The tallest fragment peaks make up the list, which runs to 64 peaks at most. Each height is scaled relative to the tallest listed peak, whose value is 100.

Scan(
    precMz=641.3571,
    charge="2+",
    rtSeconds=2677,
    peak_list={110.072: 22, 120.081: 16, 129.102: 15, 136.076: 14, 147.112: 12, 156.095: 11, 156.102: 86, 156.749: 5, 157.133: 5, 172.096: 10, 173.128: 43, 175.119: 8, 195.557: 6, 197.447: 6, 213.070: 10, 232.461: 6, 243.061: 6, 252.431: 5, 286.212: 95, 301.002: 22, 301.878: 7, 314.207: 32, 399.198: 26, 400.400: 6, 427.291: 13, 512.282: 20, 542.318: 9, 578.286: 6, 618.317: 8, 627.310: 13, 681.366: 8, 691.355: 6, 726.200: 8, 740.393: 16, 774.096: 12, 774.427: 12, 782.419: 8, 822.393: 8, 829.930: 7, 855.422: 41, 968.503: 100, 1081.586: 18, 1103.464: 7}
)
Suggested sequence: K(+72.02)LLDLDIHDK 0.90
Mods: lactylation on K1 | Elemental formula: C57H96N14O19 | Monoisotopic mass: 1280.6976 Da | Precursor error: +1.6 ppm | Intensity explained: 60% | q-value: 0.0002 | Neutral mass: 1280.700 Da | Residues the ladder does not order: H8-D9
Interpreted peaks:
* 110.072 = Imm-H
* 129.102 = y1-18
* 147.112 = y1
* 173.128 = a1
* 286.212 = a2
* 314.207 = b2
* 399.198 = y3
* 427.291 = b3
* 512.282 = y4
* 542.318 = b4
* 627.310 = y5
* 740.393 = y6
* 855.422 = y7
* 968.503 = y8
* 1081.586 = y9

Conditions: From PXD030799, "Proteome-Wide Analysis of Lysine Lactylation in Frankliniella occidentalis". This one is from Frankliniella sp. BIOUG14947-G11. Experimental condition: material: whole insect; extract: anti-lactyllysine immunoaffinity enrichment. The peptides come from proteins digested with trypsin. The instrument was Q Exactive HF, and the fragmentation method was HCD.